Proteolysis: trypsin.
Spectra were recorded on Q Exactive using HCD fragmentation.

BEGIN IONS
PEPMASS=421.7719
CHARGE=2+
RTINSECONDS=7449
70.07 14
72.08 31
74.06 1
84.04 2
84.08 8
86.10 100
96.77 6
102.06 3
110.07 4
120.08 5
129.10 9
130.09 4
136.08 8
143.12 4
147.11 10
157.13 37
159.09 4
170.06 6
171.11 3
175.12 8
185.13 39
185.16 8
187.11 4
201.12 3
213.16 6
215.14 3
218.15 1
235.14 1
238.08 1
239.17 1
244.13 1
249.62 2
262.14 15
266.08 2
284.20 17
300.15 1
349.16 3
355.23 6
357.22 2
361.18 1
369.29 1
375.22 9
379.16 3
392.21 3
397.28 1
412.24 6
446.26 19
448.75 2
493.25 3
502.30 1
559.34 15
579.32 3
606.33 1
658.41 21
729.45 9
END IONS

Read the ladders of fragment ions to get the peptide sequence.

A neutral mass of 841.529 Da follows from the precursor at m/z 421.7719 with charge 2+.

The y series is read from the C-terminus and starts from water plus a proton (19.018):
y1 147.11: +128.09 = K
y2 262.14: +115.03 = D
y3 375.22: +113.08 = L/I
y4 446.26: +71.04 = A
y5 559.34: +113.08 = L/I
y6 658.41: +99.07 = V
y7 729.45: +71.04 = A
Subtracting the last y ion from MH+: 113.09 = L/I

b series, reading in from the N-terminus, initial value a proton (1.007):
b2 185.13: +184.12 = a gap that may be A + L/I (this step gives no order)
b3 284.20: +99.07 = V
b4 397.28: +113.08 = L/I

With a calculated mass of 841.527 Da, LAVIAIDK is the matched peptide. Telling L from I takes more than these masses.

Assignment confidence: high, 99%
Assigned peaks:
72.08 → Imm-V
84.08 → Imm-K-NH3
86.10 → Imm-L/I
129.10 → y1-H2O
130.09 → y1-NH3
143.12 → AV-CO internal
147.11 → y1
157.13 → a2
171.11 → AV internal
185.13 → b2
185.16 → VI-CO internal
213.16 → VI internal
244.13 → y2-H2O
262.14 → y2
284.20 → b3
300.15 → AID internal
355.23 → AVIA internal
369.29 → a4
375.22 → y3
397.28 → b4
446.26 → y4
559.34 → y5
658.41 → y6
729.45 → y7